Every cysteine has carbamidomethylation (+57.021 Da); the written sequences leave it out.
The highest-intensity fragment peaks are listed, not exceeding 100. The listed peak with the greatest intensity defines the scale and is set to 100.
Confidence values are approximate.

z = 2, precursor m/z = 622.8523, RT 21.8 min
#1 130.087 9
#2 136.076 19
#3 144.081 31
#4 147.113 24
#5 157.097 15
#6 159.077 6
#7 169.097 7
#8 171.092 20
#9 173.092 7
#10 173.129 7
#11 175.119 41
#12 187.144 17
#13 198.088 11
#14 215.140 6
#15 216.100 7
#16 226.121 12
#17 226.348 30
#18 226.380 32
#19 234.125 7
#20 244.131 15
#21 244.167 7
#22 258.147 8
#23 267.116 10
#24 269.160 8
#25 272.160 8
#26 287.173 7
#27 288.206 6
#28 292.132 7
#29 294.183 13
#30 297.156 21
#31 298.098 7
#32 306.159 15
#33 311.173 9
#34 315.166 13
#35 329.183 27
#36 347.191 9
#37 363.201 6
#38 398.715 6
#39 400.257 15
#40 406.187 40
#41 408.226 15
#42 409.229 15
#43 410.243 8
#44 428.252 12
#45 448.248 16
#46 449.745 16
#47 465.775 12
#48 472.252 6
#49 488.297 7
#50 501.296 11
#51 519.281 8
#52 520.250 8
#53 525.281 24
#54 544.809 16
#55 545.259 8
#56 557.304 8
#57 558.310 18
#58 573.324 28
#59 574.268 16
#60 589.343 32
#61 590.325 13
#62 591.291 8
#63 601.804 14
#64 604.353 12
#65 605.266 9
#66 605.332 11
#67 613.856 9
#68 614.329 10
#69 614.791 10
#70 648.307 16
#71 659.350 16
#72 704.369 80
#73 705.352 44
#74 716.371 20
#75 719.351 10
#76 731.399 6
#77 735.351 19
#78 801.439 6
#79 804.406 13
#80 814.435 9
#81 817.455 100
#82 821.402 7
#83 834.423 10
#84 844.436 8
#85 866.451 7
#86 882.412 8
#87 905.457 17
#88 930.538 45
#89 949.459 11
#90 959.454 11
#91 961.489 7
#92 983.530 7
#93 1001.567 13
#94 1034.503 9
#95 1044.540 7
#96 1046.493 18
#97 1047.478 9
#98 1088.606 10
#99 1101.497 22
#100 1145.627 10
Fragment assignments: 175.119 [y1 +R], 488.297 [y4 +ANK], 589.343 [y5 +T], 704.369 [y6 +D], 817.455 [y7 +L], 409.229 [y7++], 930.538 [y8 +L], 465.775 [y8++], 1001.567 [y9 +A], 501.296 [y9++], 1088.606 [y10 +S], 544.809 [y10++], 1145.627 [y11 +G], 573.324 [y11++], 157.097 [b2 +VG], 244.131 [b3 +S], 315.166 [b4 +A], 428.252 [b5 +L], 226.121 [b3-H2O], 297.156 [b4-H2O], 410.243 [b5-H2O], 287.173 [a4], 400.257 [a5], 613.856 [prec-H2O++], 614.329 [prec-NH3++], 198.088 [internal GSA-H2O], 216.100 [internal GSA], 272.160 [internal SAL], 329.183 [internal GSAL]
Plausible peptides: {"VGSALLDTANKR": "almost certain, 99%"}
Modifications: none
Formula: C52H93N17O18
Calculated mass: 1243.6884 Da
Error: +1.3 ppm
Backbone bonds with an ion: 9 of 11
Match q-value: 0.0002
Precursor neutral mass: 1243.690 Da
Order taken from the database: A9-K11

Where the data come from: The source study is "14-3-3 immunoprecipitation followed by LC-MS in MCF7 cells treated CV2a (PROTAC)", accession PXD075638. Sample from Homo sapiens. The sample: strain: MCF7; material: cells; extract: pan-14-3-3 immunoprecipitation. Peptides were produced with trypsin as the protease. Mass spectrometer Orbitrap Exploris 480, fragmentation HCD.